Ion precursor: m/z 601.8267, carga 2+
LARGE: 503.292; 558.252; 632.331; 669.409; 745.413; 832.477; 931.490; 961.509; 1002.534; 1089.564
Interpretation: LSAWIEEINK, 99%
Error: +3.8 ppm
Neutral mass: 1201.639 Da
Order not shown by the fragments: E7-K10
Peak labels: 503.292 is y4+; 632.331 is y5+; 745.413 is y6+; 931.490 is y7+; 1002.534 is y8+; 1089.564 is y9+

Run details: Organism of origin: Arabidopsis thaliana. The digesting enzyme was trypsin. Note that the instrument was Q Exactive.